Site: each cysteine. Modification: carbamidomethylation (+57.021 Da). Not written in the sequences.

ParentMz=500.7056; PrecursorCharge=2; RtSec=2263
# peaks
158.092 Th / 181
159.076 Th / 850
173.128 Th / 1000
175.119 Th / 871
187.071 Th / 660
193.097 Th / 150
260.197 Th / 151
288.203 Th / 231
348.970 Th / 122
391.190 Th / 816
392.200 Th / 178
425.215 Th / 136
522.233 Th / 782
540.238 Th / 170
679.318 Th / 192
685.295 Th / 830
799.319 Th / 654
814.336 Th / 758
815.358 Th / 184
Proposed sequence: GEEYMSER
Estimated probability: 0.99
Alternatives: none found
Calculated monoisotopic mass: 999.3968 Da | Intensity explained: 64%
Identified fragments:
* 175.119 = y1
* 159.076 = a2
* 685.295 = y5
* 391.190 = y3
* 522.233 = y4
* 814.336 = y6
* 187.071 = b2
* 158.092 = y1-NH3

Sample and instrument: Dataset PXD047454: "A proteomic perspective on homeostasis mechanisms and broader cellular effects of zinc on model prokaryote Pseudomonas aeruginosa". The biological material was derived from Pseudomonas aeruginosa PAO1. Proteomic study of how zinc availability affects Pseudomonas aeruginosa, comparing cultures grown in M9 minimal medium with or without 14.2 µM added Zn2+. Strain MPAO1 and a cntM knockout unable to make the zinc-complexing metabolite pseudopaline were used, with biological triplicates analysed by both DDA and DIA. The sample: material: cells; medium: M9 minimal medium; time: 16 h (mid-log phase). Enzyme used for proteolysis: trypsin. Instrument = Q Exactive.